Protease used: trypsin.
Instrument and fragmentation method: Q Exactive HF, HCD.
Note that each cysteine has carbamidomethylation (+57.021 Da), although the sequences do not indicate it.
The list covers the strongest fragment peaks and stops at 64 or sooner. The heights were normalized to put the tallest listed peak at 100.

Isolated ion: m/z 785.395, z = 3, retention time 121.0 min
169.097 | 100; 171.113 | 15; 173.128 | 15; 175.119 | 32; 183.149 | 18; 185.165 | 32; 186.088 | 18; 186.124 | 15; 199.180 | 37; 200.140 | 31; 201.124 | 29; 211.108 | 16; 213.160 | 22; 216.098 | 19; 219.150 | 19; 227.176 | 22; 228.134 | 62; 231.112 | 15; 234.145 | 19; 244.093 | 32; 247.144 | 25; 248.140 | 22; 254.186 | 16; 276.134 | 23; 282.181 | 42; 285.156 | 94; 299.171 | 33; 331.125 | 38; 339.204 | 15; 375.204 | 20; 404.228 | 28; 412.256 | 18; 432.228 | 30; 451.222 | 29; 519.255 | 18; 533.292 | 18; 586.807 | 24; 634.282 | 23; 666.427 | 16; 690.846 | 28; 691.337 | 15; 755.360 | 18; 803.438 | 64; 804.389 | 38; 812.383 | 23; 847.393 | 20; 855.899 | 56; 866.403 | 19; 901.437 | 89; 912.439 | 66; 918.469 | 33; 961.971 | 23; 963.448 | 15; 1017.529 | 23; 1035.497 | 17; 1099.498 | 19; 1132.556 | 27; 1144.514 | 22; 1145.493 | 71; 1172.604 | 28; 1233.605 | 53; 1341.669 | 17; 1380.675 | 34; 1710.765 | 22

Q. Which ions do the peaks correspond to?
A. 173.128 -> int(IS-CO); 185.165 -> int(VI-CO); 200.140 -> int(VQ-CO); 201.124 -> int(IS); 213.160 -> int(VI); 216.098 -> int(NE-CO); 219.150 -> int(FV-CO); 228.134 -> int(VQ); 234.145 -> y2; 244.093 -> int(NE); 247.144 -> int(FV); 248.140 -> int(QF-CO); 276.134 -> int(QF); 285.156 -> b3; 331.125 -> int(SNE); 375.204 -> int(VQF); 404.228 -> a4; 432.228 -> b4; 451.222 -> y8-NH3^2; 533.292 -> y5; 690.846 -> y12^2; 755.360 -> y13^2; 803.438 -> y7; 812.383 -> y14^2; 847.393 -> y15-NH3^2; 855.899 -> y15^2; 901.437 -> y8-NH3; 912.439 -> y16^2; 918.469 -> y8; 961.971 -> y17^2; 1017.529 -> y9; 1035.497 -> y18^2; 1132.556 -> y10; 1233.605 -> y11; 1380.675 -> y12

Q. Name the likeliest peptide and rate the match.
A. GVQFVISNEFTDVN(+0.98)NRPTTSK, probability 95%

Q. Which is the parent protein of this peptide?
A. CUB_2 domain-containing protein (B0024.4, Q17420, Caenorhabditis elegans), residues 228 to 248.

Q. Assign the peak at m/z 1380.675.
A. m/z 1380.675 represents y12, namely the last 12 residues (FTDVNNRPTTSK), charge 1+.

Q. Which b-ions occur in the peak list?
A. b3 and b4.

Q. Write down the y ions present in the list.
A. y2, y5, y7, y8, y9, y10, y11, y12, y13, y14, y15, y16, y17 and y18.